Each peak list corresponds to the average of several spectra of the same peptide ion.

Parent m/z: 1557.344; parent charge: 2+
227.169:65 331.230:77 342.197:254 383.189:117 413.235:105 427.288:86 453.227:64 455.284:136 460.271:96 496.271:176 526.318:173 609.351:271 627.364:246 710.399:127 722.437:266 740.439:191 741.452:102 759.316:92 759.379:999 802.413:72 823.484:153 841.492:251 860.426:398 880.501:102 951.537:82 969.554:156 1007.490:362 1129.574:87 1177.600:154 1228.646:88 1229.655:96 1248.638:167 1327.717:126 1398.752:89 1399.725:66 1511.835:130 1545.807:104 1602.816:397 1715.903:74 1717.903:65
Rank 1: IIDLATLTGAC[+57.0215]VVALGPSIAGIFTPSDELAK, almost certain, 99%
Molecular formula: C140H233N33O44S
Share of listed intensity explained: 89%
Backbone bonds with an ion: 21 of 30
Order taken from the database: G9-A10, P17-I19, G21-I22, P25-D27, L29-K31
Ions assigned:
227.169 b2
331.230 y3
342.197 b3
413.235 int IDLA
427.288 a4
455.284 b4
460.271 y4
526.318 b5
609.351 b6-H2O
627.364 b6
722.437 b7-H2O
740.439 b7
741.452 b7 isotope
759.379 y7
823.484 b8-H2O
841.492 b8
860.426 y8
880.501 b9-H2O
951.537 b10-H2O
969.554 b10
1007.490 y9
1129.574 b11
1177.600 y11
1228.646 b12
1229.655 b12 isotope
1248.638 y12
1327.717 b13
1398.752 b14
1511.835 b15
1545.807 y15
1602.816 y16
1715.903 y17

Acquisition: The sample originates from Zea mays. Fragmentation by CID.